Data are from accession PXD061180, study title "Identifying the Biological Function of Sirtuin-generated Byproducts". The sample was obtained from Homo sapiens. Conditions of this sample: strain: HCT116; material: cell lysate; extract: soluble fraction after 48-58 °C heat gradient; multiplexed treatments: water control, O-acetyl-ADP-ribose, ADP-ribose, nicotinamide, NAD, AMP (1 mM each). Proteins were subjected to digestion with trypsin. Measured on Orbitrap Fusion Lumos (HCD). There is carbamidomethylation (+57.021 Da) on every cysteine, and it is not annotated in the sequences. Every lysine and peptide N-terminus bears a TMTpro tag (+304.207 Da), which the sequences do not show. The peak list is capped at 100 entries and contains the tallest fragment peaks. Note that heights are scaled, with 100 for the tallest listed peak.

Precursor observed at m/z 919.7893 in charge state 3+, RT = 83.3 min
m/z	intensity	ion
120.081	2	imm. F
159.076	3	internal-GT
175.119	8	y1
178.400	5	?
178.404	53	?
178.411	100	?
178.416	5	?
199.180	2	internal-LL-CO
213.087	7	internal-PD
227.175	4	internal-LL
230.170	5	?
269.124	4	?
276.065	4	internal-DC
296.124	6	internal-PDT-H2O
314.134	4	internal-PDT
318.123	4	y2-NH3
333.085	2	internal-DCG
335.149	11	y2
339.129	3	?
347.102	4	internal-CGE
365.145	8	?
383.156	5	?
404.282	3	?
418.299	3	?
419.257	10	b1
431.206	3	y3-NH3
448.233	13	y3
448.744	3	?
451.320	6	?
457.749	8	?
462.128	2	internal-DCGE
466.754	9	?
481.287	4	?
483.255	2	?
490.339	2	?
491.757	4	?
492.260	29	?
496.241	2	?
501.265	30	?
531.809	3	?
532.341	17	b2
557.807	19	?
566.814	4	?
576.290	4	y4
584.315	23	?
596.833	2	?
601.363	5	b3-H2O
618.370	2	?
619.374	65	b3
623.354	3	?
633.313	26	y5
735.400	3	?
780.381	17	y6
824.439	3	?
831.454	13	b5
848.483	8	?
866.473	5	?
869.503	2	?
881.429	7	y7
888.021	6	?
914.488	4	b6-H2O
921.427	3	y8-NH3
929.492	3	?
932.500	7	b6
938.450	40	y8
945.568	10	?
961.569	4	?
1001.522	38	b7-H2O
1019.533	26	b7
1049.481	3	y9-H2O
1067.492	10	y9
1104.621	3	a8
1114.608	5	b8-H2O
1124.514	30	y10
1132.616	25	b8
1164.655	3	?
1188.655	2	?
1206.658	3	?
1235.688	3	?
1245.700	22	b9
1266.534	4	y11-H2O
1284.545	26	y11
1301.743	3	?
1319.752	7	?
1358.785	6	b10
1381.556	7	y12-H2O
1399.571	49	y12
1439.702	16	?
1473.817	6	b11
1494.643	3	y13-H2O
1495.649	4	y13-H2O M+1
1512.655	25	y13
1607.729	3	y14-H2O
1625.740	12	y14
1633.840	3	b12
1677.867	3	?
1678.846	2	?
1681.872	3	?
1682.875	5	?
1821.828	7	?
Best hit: NISPDTSLLLDCGEGTFGQLCR
Match probability: 99%
Mods: only the fixed ones; Calculated mass: 2756.3434 Da; Bond coverage: 20 of 21; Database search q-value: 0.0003; Organism: Homo sapiens; Residues the ladder does not order: P4-D5